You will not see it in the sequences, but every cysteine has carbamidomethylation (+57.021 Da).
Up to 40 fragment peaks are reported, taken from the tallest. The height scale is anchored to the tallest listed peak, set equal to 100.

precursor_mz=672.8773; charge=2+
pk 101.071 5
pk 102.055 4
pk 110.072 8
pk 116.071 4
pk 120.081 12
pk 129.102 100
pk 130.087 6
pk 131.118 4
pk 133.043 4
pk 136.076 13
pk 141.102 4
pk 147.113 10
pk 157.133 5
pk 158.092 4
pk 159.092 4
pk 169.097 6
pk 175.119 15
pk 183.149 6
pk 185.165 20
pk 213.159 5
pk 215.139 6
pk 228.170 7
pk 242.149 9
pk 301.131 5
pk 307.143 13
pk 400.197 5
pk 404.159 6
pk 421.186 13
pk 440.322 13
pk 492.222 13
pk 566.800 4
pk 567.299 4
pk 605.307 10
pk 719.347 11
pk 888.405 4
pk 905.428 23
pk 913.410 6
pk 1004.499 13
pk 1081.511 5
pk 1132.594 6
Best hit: LVKVWNLANCK 0.99
Modified residues: only the fixed ones | Protein's organism: Homo sapiens
Assigned peaks:
pk 101.071 5 "unassigned"
pk 102.055 4 "unassigned"
pk 110.072 8 "unassigned"
pk 116.071 4 "unassigned"
pk 120.081 12 "unassigned"
pk 129.102 100 "y1-H2O"
pk 130.087 6 "y1-NH3"
pk 131.118 4 "unassigned"
pk 133.043 4 "imm(C(cam))"
pk 136.076 13 "unassigned"
pk 141.102 4 "unassigned"
pk 147.113 10 "y1"
pk 157.133 5 "unassigned"
pk 158.092 4 "unassigned"
pk 159.092 4 "imm(W)"
pk 169.097 6 "unassigned"
pk 175.119 15 "unassigned"
pk 183.149 6 "unassigned"
pk 185.165 20 "a2"
pk 213.159 5 "b2"
pk 215.139 6 "unassigned"
pk 228.170 7 "internal-VK"
pk 242.149 9 "unassigned"
pk 301.131 5 "internal-WN"
pk 307.143 13 "y2"
pk 400.197 5 "internal-VWN"
pk 404.159 6 "y3-NH3"
pk 421.186 13 "y3"
pk 440.322 13 "b4"
pk 492.222 13 "y4"
pk 566.800 4 "y9 2+"
pk 567.299 4 "y9 2+ 13C"
pk 605.307 10 "y5"
pk 719.347 11 "y6"
pk 888.405 4 "y7-NH3"
pk 905.428 23 "y7"
pk 913.410 6 "unassigned"
pk 1004.499 13 "y8"
pk 1081.511 5 "unassigned"
pk 1132.594 6 "y9"

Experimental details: The biological source of the sample is Homo sapiens. Conditions of this sample: material: primary fibroblasts; treatment: untreated control; extract: nuclear protein fraction; method: LC-MS/MS Q Exactive, data-dependent, label-free. Enzyme used for proteolysis: trypsin. Fragmentation was done with HCD.